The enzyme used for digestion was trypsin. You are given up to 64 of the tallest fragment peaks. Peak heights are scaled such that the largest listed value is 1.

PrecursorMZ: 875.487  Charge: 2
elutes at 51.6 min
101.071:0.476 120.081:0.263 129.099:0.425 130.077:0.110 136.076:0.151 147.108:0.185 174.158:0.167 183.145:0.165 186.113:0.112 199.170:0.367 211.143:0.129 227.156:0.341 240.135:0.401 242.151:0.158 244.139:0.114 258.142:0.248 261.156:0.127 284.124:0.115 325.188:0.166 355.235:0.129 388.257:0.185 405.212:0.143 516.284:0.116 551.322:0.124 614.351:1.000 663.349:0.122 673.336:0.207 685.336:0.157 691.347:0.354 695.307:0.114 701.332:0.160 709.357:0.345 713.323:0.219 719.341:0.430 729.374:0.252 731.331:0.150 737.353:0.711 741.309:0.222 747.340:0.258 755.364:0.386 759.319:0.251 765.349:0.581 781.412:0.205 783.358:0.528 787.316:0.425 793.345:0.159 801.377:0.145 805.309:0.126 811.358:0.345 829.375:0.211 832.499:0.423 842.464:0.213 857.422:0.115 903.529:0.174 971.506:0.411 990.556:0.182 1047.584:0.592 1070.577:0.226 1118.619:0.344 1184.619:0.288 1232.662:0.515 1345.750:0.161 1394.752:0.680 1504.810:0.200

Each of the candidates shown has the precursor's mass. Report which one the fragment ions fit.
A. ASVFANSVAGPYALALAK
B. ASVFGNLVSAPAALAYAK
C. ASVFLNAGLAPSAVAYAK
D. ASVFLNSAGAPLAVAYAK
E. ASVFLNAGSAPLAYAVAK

E

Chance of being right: 90%
Peak labels: 120.08 F immonium; 136.08 Y immonium; 240.14 b3-H2O; 242.15 AVA internal; 258.14 b3; 388.26 y4; 405.21 b4; 516.28 PLAYA internal; 551.32 y5; 832.50 y8; 903.53 y9; 990.56 y10; 1047.58 y11; 1118.62 y12; 1232.66 y13; 1345.75 y14